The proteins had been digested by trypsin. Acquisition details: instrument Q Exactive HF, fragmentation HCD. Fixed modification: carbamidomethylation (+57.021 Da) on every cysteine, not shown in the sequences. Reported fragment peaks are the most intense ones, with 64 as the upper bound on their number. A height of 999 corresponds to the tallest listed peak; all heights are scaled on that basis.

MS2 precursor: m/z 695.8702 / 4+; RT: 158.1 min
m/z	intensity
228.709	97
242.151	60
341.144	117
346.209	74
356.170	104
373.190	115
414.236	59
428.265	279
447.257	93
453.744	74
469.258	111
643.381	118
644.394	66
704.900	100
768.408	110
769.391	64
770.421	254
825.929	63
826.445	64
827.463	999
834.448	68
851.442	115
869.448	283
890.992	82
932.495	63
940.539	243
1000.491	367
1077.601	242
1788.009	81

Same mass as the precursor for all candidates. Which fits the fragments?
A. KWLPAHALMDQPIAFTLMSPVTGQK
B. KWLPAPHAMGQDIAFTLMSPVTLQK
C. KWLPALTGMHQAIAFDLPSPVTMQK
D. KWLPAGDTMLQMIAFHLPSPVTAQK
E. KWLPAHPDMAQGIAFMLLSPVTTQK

Final answer: D, KWLPAGDTMLQMIAFHLPSPVTAQK.

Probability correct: 99%
Annotation: 346.209 y3, 447.257 y4, 643.381 y6, 827.463 y8, 414.236 y8++, 940.539 y9, 1077.601 y10, 704.900 y13++, 770.421 y14++, 834.448 y15++, 890.992 y16++, 428.265 b3, 768.408 b7, 869.448 b8, 1000.491 b9, 825.929 y15-NH3++, 851.442 b8-H2O, 242.151 internal LQ, 341.144 internal PAGD, 356.170 internal AFH, 373.190 internal MLQ, 469.258 internal IAFH